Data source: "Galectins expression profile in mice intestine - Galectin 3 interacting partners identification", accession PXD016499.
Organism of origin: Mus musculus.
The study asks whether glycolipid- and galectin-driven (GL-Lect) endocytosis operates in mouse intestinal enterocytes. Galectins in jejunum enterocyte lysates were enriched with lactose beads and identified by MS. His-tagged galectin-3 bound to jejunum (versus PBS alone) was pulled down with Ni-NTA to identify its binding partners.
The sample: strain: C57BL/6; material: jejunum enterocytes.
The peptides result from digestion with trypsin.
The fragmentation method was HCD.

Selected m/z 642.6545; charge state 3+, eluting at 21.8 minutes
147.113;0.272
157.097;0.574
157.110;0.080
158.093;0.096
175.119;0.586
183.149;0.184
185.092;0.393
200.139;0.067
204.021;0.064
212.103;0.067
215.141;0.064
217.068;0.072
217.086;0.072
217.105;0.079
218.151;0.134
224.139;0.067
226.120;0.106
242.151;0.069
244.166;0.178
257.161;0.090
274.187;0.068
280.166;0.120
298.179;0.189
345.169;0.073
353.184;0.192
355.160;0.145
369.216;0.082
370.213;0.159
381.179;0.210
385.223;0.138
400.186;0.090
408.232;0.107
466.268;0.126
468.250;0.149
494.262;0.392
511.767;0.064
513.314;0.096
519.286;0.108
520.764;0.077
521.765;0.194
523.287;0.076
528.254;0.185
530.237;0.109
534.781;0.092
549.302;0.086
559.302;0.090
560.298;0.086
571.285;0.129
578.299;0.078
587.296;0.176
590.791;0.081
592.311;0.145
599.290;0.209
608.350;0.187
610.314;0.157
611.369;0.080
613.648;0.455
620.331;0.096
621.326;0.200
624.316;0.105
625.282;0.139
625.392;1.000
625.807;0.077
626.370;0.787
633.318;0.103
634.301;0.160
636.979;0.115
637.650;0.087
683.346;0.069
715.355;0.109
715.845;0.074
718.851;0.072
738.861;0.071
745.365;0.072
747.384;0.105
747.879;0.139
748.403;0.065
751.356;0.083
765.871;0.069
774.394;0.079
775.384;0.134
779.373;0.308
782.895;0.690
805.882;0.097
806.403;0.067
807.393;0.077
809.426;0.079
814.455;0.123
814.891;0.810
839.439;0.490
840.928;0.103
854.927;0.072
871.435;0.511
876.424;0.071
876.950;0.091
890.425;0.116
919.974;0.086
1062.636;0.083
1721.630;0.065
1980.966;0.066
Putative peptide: SPLAQM(+15.99)EEERREHVAK, 99%
PTMs: oxidation on M6
Monoisotopic mass: 1924.9425 Da
Bonds covered: 8 of 15
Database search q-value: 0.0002
From protein: Septin-7 (Septin7, O55131)
Protein positions: 333-348
Order taken from the database: M6-R10, R11-V14
Explained peaks:
147.113 → y1
218.151 → y2
370.213 → y6^2
715.355 → y11^2
779.373 → y12^2
814.891 → y13^2
871.435 → y14^2
919.974 → y15^2
613.648 → y15^3
185.092 → b2
298.179 → b3
369.216 → b4
890.425 → b15^2
200.139 → y2-H2O
633.318 → y10-NH3^2
683.346 → y11-CH4SO^2
782.895 → y13-CH4SO^2
805.882 → y13-H2O^2
839.439 → y14-CH4SO^2
280.166 → b3-H2O
157.097 → a2
621.326 → p-CH4SO^3
636.979 → p-NH3^3